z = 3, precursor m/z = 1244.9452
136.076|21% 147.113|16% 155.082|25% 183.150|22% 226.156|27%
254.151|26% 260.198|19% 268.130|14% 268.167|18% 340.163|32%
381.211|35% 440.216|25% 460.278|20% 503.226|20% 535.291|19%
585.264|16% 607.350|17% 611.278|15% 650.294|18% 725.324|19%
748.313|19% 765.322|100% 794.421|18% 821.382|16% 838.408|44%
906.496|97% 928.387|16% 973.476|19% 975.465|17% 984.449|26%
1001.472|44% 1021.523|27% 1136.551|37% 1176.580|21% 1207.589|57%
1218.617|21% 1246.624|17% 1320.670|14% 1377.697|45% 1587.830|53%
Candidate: IN[-17.0265]GLPGVGEGNNLYPGGQYFDPLGLADDPTTFAELK
Probability: 35%
Runners-up: something unlisted - 65%
Neutral mass: 3731.814 Da
Identified fragments: 147.113 (y(1)) | 260.198 (y(2)) | 460.278 (y(4)) | 607.350 (y(5)) | 906.496 (y(8)) | 1021.523 (y(9)) | 1136.551 (y(10)) | 1207.589 (y(11)) | 1320.670 (y(12)) | 1377.697 (y(13)) | 1587.830 (y(15)) | 794.421 (y(15)^2) | 1176.580 (y(22)^2) | 268.130 (b(3)) | 381.211 (b(4)) | 535.291 (b(6)) | 1218.617 (b(13)) | 973.476 (b(11)-18) | 155.082 (int PG) | 254.151 (int PGV) | 268.167 (int GLP) | 340.163 (int PGGQ) | 440.216 (int PGVGE) | 503.226 (int PGGQY) | 650.294 (int PGGQYF) | 136.076 (Y immonium)

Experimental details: The proteins underwent trypsin digestion. Peptides were fragmented with HCD.